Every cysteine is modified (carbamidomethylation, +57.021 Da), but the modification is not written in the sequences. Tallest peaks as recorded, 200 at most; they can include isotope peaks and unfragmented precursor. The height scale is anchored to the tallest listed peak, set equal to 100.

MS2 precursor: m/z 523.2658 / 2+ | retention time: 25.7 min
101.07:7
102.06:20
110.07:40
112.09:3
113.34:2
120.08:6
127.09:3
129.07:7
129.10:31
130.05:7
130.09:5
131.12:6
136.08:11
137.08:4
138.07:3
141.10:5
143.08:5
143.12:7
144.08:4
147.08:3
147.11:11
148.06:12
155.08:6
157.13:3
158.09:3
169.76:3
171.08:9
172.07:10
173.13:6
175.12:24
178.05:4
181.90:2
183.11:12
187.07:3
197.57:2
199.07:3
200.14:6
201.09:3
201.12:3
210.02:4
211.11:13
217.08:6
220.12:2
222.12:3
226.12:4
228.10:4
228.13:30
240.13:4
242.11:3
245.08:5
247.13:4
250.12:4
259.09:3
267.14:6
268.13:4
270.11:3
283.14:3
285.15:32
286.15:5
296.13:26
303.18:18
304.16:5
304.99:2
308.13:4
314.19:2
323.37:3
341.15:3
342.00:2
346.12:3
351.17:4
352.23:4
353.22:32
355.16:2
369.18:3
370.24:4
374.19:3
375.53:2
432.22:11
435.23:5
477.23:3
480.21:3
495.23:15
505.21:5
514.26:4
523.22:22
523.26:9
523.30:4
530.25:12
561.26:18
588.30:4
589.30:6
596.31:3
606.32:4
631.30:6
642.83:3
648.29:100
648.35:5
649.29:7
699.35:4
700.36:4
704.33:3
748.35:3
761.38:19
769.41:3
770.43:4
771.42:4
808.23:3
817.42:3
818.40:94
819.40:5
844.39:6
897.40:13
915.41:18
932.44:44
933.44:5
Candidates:
* INGLSEEQR: near certain, 99%
Formula: C42H72N14O17
Monoisotopic mass: 1044.5200 Da
Intensity explained: 53%
Backbone bonds with an ion: 8 of 8
Source protein: Isovaleryl-CoA dehydrogenase, mitochondrial (IVD, P26440)
Specificity: one end was not made by the enzyme
Annotation:
* 101.07 = imm. Q
* 102.06 = imm. E
* 112.09 = imm. R-NH3
* 144.08 = internal NG-CO
* 158.09 = y1-NH3
* 172.07 = internal NG
* 173.13 = internal LS-CO
* 175.12 = y1
* 183.11 = internal LS-H2O
* 199.07 = internal SE-H2O
* 200.14 = a2
* 201.12 = internal LS
* 211.11 = b2-NH3
* 217.08 = internal SE
* 228.13 = b2
* 259.09 = internal EE
* 267.14 = b3-H2O
* 268.13 = b3-NH3
* 285.15 = b3
* 286.15 = y2-NH3
* 303.18 = y2
* 346.12 = internal SEE
* 432.22 = y3
* 514.26 = precursor-H2O^2
* 523.26 = precursor^2
* 561.26 = y4
* 596.31 = b6-H2O
* 648.29 = y5
* 649.29 = y5 isotope
* 761.38 = y6
* 818.40 = y7
* 819.40 = y7 isotope
* 915.41 = y8-NH3
* 932.44 = y8
* 933.44 = y8 isotope

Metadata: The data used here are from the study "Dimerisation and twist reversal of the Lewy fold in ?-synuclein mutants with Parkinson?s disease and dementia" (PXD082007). Sample organism: Homo sapiens. Conditions of this sample: material: brain; extract: sarkosyl-insoluble fraction; clinical group: Parkinson's disease; method: label-free LC-MS/MS, Q Exactive Plus. Enzyme used for proteolysis: trypsin. The fragmentation method was HCD.